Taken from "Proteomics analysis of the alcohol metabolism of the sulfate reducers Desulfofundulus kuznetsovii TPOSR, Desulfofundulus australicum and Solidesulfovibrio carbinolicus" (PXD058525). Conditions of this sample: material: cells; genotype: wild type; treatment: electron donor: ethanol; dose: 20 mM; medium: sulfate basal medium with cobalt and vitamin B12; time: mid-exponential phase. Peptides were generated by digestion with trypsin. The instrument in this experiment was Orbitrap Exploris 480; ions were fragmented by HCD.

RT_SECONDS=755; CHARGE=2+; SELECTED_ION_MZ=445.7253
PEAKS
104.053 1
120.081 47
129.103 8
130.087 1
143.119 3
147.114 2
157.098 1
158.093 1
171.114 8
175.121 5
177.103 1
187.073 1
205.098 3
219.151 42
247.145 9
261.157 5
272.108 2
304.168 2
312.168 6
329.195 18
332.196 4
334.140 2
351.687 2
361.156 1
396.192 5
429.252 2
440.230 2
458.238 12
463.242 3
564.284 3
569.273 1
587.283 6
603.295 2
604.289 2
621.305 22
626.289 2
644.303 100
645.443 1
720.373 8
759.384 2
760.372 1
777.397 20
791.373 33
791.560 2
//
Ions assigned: {"y1 +R": 175.121, "y3 +PG": 329.195, "y4 +E": 458.238, "y5 +E": 587.283, "y6 +G": 644.303, "y7 +F": 791.373, "y7++": 396.192, "b2 +VF": 247.145, "b3 +G": 304.168, "y1-NH3": 158.093, "y3-NH3": 312.168, "y4-H2O": 440.230, "y5-H2O": 569.273, "y6-H2O": 626.289, "a2": 219.151, "int(FG-CO)": 177.103, "int(GE)": 187.073, "int(FG)": 205.098, "int(FGE)": 334.140, "imm. F": 120.081}
Best match: VFGEEPGR
Reliability: very high
Modifications: none
Molecular formula: C39H59N11O13
Monoisotopic mass: 889.4294 Da
Mass error: +7.5 ppm
Share of listed intensity explained: 74%
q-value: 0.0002
Observed mass: 889.436 Da
Order not fixed by the main ion series: P6-G7
Looks chimeric with: LGVGTMANK, 2+, precursor 445.74. Ions: y1 147.114, b2 171.114, y2 261.157, y3 332.196, y5 564.284, y6 621.305, y7 720.373, y8 777.397